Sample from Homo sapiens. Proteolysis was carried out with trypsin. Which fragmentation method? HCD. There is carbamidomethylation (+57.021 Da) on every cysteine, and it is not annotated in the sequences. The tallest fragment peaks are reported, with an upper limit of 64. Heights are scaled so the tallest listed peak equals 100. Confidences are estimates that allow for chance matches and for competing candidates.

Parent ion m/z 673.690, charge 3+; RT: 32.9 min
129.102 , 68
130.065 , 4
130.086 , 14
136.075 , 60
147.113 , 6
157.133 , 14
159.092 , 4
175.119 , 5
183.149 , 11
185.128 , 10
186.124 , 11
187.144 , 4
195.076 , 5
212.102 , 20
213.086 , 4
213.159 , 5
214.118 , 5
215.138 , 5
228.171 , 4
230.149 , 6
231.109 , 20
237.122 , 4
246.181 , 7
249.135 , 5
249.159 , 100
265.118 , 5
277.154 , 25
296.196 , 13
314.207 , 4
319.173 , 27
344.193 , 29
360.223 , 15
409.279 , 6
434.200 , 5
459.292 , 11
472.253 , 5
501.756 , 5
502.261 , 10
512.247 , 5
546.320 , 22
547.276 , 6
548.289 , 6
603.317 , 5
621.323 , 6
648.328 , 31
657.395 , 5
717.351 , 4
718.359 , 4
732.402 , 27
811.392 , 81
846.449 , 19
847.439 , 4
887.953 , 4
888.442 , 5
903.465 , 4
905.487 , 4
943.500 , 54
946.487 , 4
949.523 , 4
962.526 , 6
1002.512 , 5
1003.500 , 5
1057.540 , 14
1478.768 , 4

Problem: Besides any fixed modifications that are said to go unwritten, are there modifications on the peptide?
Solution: No, there is none to report.

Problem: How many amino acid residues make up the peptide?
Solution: Number of residues: 17.

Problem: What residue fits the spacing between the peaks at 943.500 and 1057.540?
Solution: That is a gap of 114.040, so it matches asparagine (N) (residue mass 114.043).

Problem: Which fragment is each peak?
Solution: y1 +K 147.113; y2 +V 246.181; y3 +N 360.223; y4 +V 459.292; y4(2+) 230.149; y5 +S 546.320; y6 +W 732.402; y7 +N 846.449; y8 +P 943.500; y8(2+) 472.253; y9 +N 1057.540; b2 +KV 228.171; b5 +EYT 621.323; b8 +KNV 962.526; y1-H2O 129.102; y1-NH3 130.086; b4-H2O 502.261; b5-H2O 603.317; internal TKN 344.193; immonium Y 136.075; immonium W 159.092

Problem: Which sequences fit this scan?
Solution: KVEYTKNVNPNWSVNVK
Estimated probability: 0.99
Could also be: n/a

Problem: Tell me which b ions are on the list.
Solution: b2, b5 and b8.

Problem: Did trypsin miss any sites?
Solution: Yes, 2: after K1 and K6.

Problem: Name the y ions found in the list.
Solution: y1, y2, y3, y4, y5, y6, y7, y8 and y9.